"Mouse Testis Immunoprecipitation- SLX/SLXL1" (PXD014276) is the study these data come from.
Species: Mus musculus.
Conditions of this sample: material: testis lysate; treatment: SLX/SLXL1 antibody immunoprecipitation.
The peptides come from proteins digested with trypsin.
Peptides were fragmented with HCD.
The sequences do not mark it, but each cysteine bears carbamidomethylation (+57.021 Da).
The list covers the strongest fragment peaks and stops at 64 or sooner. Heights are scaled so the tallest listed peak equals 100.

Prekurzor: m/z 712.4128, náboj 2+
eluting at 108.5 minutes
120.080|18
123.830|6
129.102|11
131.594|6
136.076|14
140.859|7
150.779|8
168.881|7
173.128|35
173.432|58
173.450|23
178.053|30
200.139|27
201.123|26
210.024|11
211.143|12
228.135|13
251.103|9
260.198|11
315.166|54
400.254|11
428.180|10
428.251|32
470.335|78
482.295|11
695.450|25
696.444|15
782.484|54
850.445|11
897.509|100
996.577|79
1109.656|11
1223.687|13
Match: SLNLVDSPQPLLK
Conf.: almost certain, 99%
Mods: none | Chemical formula: C64H110N16O20 | Matched intensity: 72% | From protein: Phosphorylase b kinase regulatory subunit alpha, liver isoform (Phka2, Q8BWJ3) | Neutral mass: 1422.811 Da | Order not shown by the fragments: S1-L2, P8-Q9, P10-L11, L12-K13
Peak labels:
260.198  y2
470.335  y4
695.450  y6
782.484  y7
897.509  y8
996.577  y9
1109.656  y10
1223.687  y11
201.123  b2
315.166  b3
428.251  b4
129.102  y1-H2O
173.128  a2
400.254  a4
200.139  int(LN-CO)
211.143  int(PL)
228.135  int(LN)
428.180  int(DSPQ)